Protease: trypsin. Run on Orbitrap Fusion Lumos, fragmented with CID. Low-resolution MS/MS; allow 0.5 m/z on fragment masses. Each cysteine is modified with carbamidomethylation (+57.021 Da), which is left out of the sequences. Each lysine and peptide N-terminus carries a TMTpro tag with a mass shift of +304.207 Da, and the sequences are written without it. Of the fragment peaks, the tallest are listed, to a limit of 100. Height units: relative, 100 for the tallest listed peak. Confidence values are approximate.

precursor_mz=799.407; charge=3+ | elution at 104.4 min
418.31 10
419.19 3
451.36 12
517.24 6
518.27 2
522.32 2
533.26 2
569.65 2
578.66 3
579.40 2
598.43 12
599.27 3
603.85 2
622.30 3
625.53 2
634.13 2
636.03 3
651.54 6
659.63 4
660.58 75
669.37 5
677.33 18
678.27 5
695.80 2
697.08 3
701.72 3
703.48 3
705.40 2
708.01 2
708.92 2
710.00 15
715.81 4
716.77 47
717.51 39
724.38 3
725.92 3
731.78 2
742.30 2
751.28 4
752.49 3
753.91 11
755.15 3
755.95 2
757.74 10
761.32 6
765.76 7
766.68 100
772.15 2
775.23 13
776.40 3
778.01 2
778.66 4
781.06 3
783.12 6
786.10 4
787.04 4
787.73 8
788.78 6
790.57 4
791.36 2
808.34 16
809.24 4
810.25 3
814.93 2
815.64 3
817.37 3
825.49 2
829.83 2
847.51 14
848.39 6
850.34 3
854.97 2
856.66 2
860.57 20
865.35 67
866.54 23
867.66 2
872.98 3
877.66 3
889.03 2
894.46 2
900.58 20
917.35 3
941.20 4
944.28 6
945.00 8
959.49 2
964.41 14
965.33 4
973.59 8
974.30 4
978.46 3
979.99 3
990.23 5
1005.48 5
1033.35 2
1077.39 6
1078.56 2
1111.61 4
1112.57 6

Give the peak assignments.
[(418.31, "y3"), (517.24, "y4"), (677.33, "y5"), (808.34, "y6"), (865.35, "y7"), (964.41, "y8"), (1005.48, "b7"), (660.58, "b10^2"), (716.77, "b11^2"), (766.68, "b12^2"), (860.57, "b14^2"), (945.00, "y17-H2O^2"), (419.19, "y3 M+1"), (518.27, "y4 M+1"), (678.27, "y5 M+1"), (809.24, "y6 M+1"), (866.54, "y7 M+1"), (965.33, "y8 M+1")]

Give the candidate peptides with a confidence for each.
GQLITGMDQALVGMCVNER
Estimated confidence: 99%

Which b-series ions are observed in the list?
b7, b10, b11, b12 and b14.

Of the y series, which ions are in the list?
y3, y4, y5, y6, y7 and y8.